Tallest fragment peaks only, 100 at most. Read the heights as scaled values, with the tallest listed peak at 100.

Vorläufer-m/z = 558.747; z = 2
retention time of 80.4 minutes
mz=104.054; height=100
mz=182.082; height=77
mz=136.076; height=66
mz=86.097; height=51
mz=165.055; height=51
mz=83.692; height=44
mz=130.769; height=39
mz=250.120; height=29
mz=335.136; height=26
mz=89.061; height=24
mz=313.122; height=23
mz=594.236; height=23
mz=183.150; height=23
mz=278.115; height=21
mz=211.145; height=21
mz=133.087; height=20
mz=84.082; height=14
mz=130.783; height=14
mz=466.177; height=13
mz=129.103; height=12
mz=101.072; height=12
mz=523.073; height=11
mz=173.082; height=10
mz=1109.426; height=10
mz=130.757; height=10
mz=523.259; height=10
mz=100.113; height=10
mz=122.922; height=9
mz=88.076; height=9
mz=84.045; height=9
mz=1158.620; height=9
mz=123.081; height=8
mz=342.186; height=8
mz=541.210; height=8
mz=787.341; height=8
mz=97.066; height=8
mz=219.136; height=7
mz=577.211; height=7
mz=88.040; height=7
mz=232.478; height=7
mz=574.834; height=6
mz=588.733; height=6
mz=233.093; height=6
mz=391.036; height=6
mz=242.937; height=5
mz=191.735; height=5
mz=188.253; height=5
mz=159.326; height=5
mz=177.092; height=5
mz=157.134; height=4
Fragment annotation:
182.082: y1
313.122: y2
523.259: y4
278.115: b2
335.136: b3
466.177: b4
594.236: b5
577.211: b5-NH3
787.341: b7-NH3
250.120: a2
183.150: int PL-CO
211.145: int PL
342.186: int PLM
84.045: immonium Q-NH3
86.097: immonium L/I
101.072: immonium Q
104.054: immonium M
136.076: immonium Y
Sequence: NYGMQPLMY (0.99)
Modified residues: none; Molecular formula: C50H73N11O14S2; Calculated monoisotopic mass: 1115.4780 Da; Intensity explained: 57%; Backbone bonds with an ion: 6 of 8; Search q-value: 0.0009; Protein match: Cytosolic carboxypeptidase 1 (AGTPBP1, Q9UPW5); Residues the ladder does not order: N1-Y2, P6-L7

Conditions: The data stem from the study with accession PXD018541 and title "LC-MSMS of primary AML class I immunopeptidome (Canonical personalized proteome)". Organism: Homo sapiens. Conditions of this sample: material: leukemic blasts; clinical group: acute myeloid leukemia; extract: MHC class I peptides. The analysis was done without digesting the sample with a protease. Mass spectrometer: Q Exactive HF.